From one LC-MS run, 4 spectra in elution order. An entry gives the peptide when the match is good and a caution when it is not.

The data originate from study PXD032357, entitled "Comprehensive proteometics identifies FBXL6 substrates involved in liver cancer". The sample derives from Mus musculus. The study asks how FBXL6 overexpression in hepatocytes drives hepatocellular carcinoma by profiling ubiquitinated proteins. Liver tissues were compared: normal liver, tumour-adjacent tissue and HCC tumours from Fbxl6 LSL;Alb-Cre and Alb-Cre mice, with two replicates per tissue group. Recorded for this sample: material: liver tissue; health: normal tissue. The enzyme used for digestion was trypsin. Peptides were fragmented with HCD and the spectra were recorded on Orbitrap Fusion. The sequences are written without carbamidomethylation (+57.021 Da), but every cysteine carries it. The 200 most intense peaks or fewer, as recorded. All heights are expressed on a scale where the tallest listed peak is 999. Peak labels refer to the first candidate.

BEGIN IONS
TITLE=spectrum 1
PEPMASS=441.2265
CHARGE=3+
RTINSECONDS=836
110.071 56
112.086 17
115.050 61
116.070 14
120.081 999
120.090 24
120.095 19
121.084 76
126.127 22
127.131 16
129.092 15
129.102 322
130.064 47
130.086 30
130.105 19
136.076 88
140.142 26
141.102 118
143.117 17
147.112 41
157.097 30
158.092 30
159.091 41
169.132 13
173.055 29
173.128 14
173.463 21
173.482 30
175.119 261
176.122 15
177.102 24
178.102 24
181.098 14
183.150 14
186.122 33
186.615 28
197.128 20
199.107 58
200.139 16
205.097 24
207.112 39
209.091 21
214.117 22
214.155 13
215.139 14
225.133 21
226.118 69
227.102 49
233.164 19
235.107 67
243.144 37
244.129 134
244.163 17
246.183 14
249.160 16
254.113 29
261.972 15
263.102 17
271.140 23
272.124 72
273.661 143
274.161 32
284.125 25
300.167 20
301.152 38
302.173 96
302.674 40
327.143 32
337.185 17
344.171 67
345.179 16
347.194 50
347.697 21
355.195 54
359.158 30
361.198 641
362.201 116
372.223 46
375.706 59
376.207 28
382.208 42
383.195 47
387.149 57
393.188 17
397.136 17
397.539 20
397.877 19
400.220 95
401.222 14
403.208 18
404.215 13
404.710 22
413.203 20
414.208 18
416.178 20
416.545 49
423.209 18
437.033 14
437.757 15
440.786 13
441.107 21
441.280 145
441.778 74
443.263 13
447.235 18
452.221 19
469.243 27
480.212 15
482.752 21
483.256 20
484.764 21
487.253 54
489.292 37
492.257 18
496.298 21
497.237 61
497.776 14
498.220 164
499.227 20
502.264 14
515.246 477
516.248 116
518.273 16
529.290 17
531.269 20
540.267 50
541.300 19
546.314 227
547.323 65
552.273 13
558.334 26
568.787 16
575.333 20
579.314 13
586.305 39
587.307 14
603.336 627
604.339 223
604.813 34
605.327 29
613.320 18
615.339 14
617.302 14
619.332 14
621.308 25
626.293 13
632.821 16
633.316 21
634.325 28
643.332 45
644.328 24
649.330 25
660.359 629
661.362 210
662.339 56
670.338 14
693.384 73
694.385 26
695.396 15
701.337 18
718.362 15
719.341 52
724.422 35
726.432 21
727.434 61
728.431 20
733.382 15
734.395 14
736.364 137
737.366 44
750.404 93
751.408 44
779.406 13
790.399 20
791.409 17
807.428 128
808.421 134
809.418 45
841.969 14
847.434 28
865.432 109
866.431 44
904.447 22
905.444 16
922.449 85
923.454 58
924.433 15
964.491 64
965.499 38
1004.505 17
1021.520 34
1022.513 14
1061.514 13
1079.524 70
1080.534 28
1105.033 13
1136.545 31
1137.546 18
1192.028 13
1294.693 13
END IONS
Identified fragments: 175.119 y1, 361.198 y2, 603.336 y3, 302.173 y3++, 660.359 y4, 807.428 y5, 922.449 y6, 1021.520 y7, 244.129 b2, 301.152 b3, 400.220 b4, 515.246 b5, 719.341 b7, 158.092 y1-NH3, 344.171 y2-NH3, 586.305 y3-NH3, 643.332 y4-NH3, 790.399 y5-NH3, 904.447 y6-H2O, 1004.505 y7-NH3, 502.264 y7-H2O++, 1061.514 y8-NH3, 226.118 b2-H2O, 227.102 b2-NH3, 284.125 b3-NH3, 382.208 b4-H2O, 383.195 b4-NH3, 497.237 b5-H2O, 498.220 b5-NH3, 372.223 a4, 487.253 a5, 129.102 int(GV-CO), 157.097 int(GV), 173.055 int(DG), 177.102 int(FG-CO), 205.097 int(FG), 235.107 int(DF-CO), 263.102 int(DF), 272.124 int(DGV), 300.167 int(GK[GG]), 387.149 int(DGVD), 447.235 int(FGK[GG]), 633.316 int(FGK[GG]W), 112.086 imm R-NH3, 120.081 imm F, 159.091 imm W, 121.084 imm F iso1, 130.105 int(GV-CO) iso1, 176.122 y1 iso1, 302.674 y3++ iso1, 362.201 y2 iso1, 401.222 b4 iso1, 499.227 b5-NH3 iso1, 516.248 b5 iso1, 587.307 y3-NH3 iso1, 604.339 y3 iso1, 661.362 y4 iso1, 791.409 y5-NH3 iso1, 905.444 y6-H2O iso1, 923.454 y6 iso1
Top candidate: KDGVDFGK[GG]WR
Posterior probability: 99%
Molecular formula: C59H88N18O17 | Source protein: Fructose-bisphosphate aldolase B (Aldob, Q91Y97) | Location: 140-149

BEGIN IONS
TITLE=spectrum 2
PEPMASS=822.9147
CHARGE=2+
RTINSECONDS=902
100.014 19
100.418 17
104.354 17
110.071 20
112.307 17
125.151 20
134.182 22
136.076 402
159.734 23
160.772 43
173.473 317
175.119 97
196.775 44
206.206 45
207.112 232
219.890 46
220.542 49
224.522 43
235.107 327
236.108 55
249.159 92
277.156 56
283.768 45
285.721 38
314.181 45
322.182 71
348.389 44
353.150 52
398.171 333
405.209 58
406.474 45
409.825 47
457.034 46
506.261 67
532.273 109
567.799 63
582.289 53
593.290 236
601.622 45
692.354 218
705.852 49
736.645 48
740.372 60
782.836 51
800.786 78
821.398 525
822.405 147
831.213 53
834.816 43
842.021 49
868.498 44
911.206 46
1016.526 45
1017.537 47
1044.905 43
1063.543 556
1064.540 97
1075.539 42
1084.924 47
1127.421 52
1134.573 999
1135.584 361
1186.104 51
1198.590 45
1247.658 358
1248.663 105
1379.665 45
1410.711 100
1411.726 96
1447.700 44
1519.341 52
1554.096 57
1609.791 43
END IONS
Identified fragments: 175.119 y1, 405.209 y3, 506.261 y4, 593.290 y5, 692.354 y6, 1063.543 y8, 532.273 y8++, 1134.573 y9, 567.799 y9++, 1247.658 y10, 1410.711 y11, 705.852 y11++, 235.107 b2, 398.171 b3, 582.289 b5, 207.112 a2, 249.159 int(YI-CO), 277.156 int(YI), 314.181 int(AK[GG]), 136.076 imm Y, 236.108 b2 iso1, 1064.540 y8 iso1, 1135.584 y9 iso1, 1248.663 y10 iso1, 1411.726 y11 iso1
Top candidate: AYYIAK[GG]EVSTTER
Posterior probability: 99%
Molecular formula: C72H113N19O25 | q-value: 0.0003 | Source protein: FERM, ARHGEF and pleckstrin domain-containing protein 1 (Farp1, F8VPU2) | Location: 543-555

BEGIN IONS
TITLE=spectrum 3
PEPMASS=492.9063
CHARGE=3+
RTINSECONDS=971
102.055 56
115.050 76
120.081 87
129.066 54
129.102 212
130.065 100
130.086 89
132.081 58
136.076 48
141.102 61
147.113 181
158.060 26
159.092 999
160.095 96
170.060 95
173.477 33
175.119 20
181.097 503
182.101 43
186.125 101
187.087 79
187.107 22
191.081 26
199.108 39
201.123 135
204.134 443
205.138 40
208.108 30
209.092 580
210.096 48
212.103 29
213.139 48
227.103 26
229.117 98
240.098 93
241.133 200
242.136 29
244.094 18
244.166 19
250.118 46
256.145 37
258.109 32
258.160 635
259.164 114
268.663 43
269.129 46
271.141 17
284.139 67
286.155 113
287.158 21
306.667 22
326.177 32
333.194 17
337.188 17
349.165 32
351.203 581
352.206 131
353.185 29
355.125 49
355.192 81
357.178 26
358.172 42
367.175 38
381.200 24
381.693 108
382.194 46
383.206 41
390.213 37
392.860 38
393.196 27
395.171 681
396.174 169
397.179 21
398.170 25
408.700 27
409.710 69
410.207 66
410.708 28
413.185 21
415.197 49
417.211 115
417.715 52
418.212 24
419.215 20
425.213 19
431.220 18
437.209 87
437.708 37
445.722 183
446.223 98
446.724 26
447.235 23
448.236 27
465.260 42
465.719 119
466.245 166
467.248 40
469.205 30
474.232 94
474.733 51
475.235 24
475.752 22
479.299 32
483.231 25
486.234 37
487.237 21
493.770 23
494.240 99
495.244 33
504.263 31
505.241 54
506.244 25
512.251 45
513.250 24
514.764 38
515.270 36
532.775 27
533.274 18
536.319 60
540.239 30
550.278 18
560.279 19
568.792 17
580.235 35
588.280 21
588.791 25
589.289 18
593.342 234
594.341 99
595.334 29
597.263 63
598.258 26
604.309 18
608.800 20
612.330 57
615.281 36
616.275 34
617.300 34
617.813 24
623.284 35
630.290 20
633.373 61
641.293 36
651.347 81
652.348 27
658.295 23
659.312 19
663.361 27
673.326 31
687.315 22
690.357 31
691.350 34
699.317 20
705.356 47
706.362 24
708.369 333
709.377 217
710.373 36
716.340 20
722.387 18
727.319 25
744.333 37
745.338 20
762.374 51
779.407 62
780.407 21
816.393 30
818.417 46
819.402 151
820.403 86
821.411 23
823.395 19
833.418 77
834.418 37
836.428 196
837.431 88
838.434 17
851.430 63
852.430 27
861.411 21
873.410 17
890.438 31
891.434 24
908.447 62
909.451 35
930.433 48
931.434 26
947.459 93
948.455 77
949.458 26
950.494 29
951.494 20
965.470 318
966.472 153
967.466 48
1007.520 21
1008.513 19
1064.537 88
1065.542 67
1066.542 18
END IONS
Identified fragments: 147.113 y1, 204.134 y2, 351.203 y3, 593.342 y4, 708.369 y5, 836.428 y6, 965.470 y7, 1064.537 y8, 532.775 y8++, 227.103 b2, 413.185 b3, 512.251 b4, 641.293 b5, 129.102 y1-H2O, 130.086 y1-NH3, 186.125 y2-H2O, 187.107 y2-NH3, 333.194 y3-H2O, 690.357 y5-H2O, 818.417 y6-H2O, 819.402 y6-NH3, 409.710 y6-H2O++, 410.207 y6-NH3++, 947.459 y7-H2O, 474.232 y7-H2O++, 617.300 y9-NH3++, 209.092 b2-H2O, 395.171 b3-H2O, 623.284 b5-H2O, 102.055 a1, 199.108 a2, 201.123 int(VE-CO), 229.117 int(VE), 240.098 int(EQ-H2O), 244.094 int(QD), 256.145 int(PW-CO), 258.109 int(EQ), 258.160 int(WV-CO), 284.139 int(PW), 286.155 int(WV), 357.178 int(VEQ), 358.172 int(DK[GG]), 383.206 int(PWV), 390.213 int(K[GG]F), 415.197 int(WVE), 447.235 int(K[GG]FG), 486.234 int(QDK[GG]), 505.241 int(DK[GG]F), 120.081 imm F, 159.092 imm W, 160.095 imm W iso1, 205.138 y2 iso1, 210.096 b2-H2O iso1, 259.164 int(WV-CO) iso1, 287.158 int(WV) iso1, 352.206 y3 iso1, 396.174 b3-H2O iso1, 397.179 b3-H2O iso2, 410.708 y6-NH3++ iso1, 474.733 y7-H2O++ iso1, 475.235 y7-H2O++ iso2, 487.237 int(QDK[GG]) iso1, 506.244 int(DK[GG]F) iso1, 513.250 b4 iso1, 533.274 y8++ iso1, 594.341 y4 iso1, 709.377 y5 iso1, 820.403 y6-NH3 iso1, 821.411 y6-NH3 iso2, 837.431 y6 iso1, 838.434 y6 iso2, 948.455 y7-H2O iso1, 949.458 y7-H2O iso2, 966.472 y7 iso1, 967.466 y7 iso2, 1065.542 y8 iso1, 1066.542 y8 iso2
Top candidate: EPWVEQDK[GG]FGK
Posterior probability: 90%
Molecular formula: C67H97N17O21 | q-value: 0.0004 | Source protein: 4-hydroxyphenylpyruvate dioxygenase (Hpd, P49429) | Location: 120-130

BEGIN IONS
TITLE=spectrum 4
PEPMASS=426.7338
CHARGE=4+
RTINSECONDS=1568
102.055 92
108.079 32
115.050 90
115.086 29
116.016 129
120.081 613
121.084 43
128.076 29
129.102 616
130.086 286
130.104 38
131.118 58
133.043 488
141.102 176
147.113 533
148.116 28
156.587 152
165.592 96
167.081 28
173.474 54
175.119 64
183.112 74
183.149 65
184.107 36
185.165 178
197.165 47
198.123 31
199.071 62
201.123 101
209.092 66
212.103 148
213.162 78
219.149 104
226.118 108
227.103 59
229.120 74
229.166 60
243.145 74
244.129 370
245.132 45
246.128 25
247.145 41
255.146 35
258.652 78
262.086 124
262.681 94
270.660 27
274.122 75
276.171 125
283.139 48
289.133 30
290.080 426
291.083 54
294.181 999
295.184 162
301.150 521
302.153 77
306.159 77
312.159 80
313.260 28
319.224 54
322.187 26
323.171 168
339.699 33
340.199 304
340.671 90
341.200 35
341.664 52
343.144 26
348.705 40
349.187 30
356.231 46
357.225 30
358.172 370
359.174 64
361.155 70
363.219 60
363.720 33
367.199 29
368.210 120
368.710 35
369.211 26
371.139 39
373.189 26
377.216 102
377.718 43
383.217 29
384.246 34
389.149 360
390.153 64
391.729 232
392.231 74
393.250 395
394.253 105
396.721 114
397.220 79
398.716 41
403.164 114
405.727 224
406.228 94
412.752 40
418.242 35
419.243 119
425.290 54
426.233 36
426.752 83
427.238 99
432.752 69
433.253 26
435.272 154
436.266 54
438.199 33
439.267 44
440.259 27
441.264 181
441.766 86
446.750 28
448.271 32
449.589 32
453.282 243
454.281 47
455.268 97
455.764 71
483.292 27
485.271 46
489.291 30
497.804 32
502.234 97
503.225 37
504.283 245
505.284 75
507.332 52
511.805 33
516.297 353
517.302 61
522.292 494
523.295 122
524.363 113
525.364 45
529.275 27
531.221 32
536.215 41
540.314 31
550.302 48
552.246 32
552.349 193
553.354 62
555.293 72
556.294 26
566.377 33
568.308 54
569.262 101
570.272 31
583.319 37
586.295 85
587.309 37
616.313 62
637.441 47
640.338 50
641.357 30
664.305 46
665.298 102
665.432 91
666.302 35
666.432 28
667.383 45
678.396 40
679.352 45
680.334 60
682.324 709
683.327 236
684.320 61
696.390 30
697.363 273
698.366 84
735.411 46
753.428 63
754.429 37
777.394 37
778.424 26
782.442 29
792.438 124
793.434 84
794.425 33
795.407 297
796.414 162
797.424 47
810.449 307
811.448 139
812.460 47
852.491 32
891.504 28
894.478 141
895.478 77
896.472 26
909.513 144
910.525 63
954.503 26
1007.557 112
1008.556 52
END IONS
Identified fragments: 147.113 y1, 294.181 y2, 393.250 y3, 522.292 y4, 682.324 y5, 341.664 y5++, 795.407 y6, 894.478 y7, 1007.557 y8, 504.283 y8++, 244.129 b2, 697.363 b5, 349.187 b5++, 810.449 b6, 405.727 b6++, 909.513 b7, 511.805 b8++, 129.102 y1-H2O, 130.086 y1-NH3, 276.171 y2-H2O, 665.298 y5-NH3, 777.394 y6-H2O, 226.118 b2-H2O, 227.103 b2-NH3, 323.171 b3-H2O, 438.199 b4-NH3, 679.352 b5-H2O, 680.334 b5-NH3, 340.671 b5-NH3++, 792.438 b6-H2O, 396.721 b6-H2O++, 891.504 b7-H2O, 446.750 b7-NH3++, 184.107 int(PN-CO), 185.165 int(LV-CO), 201.123 int(EV-CO), 212.103 int(PN), 213.162 int(LV), 219.149 int(VF-CO), 229.120 int(EV), 246.128 int(LC-CO), 247.145 int(VF), 262.086 int(CE-CO), 274.122 int(LC), 290.080 int(CE), 356.231 int(K[GG]L), 371.139 int(CEV-H2O), 373.189 int(VLC), 389.149 int(CEV), 403.164 int(LCE), 502.234 int(VLCE), 536.215 int(CEVF), 102.055 imm E, 120.081 imm F, 133.043 imm C(cam), 121.084 imm F iso1, 130.104 y1-H2O iso1, 148.116 y1 iso1, 245.132 b2 iso1, 291.083 int(CE) iso1, 295.184 y2 iso1, 390.153 int(CEV) iso1, 394.253 y3 iso1, 397.220 b6-H2O++ iso1, 406.228 b6++ iso1, 523.295 y4 iso1, 666.302 y5-NH3 iso1, 683.327 y5 iso1, 698.366 b5 iso1, 793.434 b6-H2O iso1, 796.414 y6 iso1, 797.424 y6 iso2, 811.448 b6 iso1, 895.478 y7 iso1, 910.525 b7 iso1, 1008.556 y8 iso1
Top candidate: KDPNK[GG]LVLCEVFK
Posterior probability: 75%
Other contenders: K[GG]DPNKLVLCEVFK (confidence 25%)
Source protein: Glutamine synthetase (Glul, P15105) | Location: 91-103